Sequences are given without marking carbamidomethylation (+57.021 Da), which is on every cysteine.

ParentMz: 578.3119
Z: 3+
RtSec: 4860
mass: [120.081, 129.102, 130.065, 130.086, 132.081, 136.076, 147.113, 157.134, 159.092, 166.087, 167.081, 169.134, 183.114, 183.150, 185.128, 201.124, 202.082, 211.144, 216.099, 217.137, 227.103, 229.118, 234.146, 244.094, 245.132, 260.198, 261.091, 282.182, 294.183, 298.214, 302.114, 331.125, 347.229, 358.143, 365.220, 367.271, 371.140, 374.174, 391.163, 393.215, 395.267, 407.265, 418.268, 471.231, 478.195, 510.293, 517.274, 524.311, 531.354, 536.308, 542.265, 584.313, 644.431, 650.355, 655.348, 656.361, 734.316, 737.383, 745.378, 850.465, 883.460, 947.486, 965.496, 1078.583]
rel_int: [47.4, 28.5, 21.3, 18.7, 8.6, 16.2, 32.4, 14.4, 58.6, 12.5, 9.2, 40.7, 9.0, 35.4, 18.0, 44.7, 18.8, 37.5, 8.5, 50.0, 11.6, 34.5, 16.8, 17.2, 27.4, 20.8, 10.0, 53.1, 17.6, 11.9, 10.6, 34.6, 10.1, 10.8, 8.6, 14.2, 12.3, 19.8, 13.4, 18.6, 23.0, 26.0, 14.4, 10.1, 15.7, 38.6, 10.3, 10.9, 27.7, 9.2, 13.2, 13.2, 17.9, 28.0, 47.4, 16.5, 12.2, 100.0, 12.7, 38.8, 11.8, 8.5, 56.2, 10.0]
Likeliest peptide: LMEPLALDLSNEFLK
ID confidence: firm
Modifications: none; Chemical formula: C79H129N17O24S; Monoisotopic mass: 1731.9117 Da; Mass error: +1.2 ppm; Matched intensity: 55%; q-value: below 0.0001; Residues the ladder does not order: L1-M2
Interpreted peaks: y6 at 737.383, y8 at 965.496, int(PLA) at 282.182, a2 at 217.137, imm F at 120.081, b6 at 655.348, y7 at 850.465, int(PLALD) at 510.293, int(SNE) at 331.125, y1 at 147.113, y1-H2O at 129.102, y5 at 650.355, b2 at 245.132, y3 at 407.265, int(PLAL) at 395.267, y2 at 260.198, b3 at 374.174, y1-NH3 at 130.086, int(SNEF) at 478.195, int(NEF) at 391.163, b5 at 584.313, int(LAL) at 298.214, b8 at 883.460, int(MEP) at 358.143, b4 at 471.231, y9 at 1078.583, y4 at 536.308, y8-H2O at 947.486

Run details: Protein digestion was performed with trypsin. Fragmentation | HCD.